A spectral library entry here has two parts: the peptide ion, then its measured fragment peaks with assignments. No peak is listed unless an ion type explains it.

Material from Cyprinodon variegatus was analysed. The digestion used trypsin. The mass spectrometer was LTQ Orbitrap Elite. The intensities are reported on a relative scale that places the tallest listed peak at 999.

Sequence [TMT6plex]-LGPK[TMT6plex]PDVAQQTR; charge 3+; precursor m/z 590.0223
158.09 63 y1-NH3+
175.12 163 y1+
230.17 999 whole tag
315.26 211 a1+
343.25 174 b1+
383.19 62 internal PDVA
400.28 97 b2+
603.32 109 y5+
618.89 88 b8++
684.89 56 y10++
702.39 528 y6+
826.59 229 a4+
854.59 342 b4+
914.47 478 y8+
1066.67 783 b6+
1165.74 220 b7+
1425.80 347 y11+
1768.05 438 precursor+
Conf.: secure, 99%

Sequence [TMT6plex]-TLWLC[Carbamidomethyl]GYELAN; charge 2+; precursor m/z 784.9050
102.05 101 Imm-E
133.06 188 y1+
136.08 549 Imm-Y
159.09 134 Imm-W
187.07 132 y2-NH3+
204.10 212 y2+
230.17 369 whole tag
381.12 187 internal C[Carbamidomethyl]GY
444.30 767 b2+
602.38 180 a3+
630.38 999 b3+
743.46 457 b4+
903.49 262 b5+
960.51 403 b6+
Conf.: secure, 99%

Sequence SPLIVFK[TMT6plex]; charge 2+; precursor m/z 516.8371
120.08 50 Imm-F
157.10 751 a2+
183.15 247 internal PL-CO
185.09 999 b2+
185.17 51 internal IV-CO
199.18 92 internal LI-CO
211.14 254 internal PL
213.16 28 internal IV
227.18 78 internal LI
230.17 413 whole tag
270.18 26 a3+
280.17 159 b3-H2O+
298.18 609 b3+
324.23 67 internal PLI
376.28 509 y1+
383.27 52 a4+
411.26 53 b4+
523.34 983 y2+
622.41 983 y3+
735.50 328 y4+
848.58 115 y5+
Conf.: probable, 95%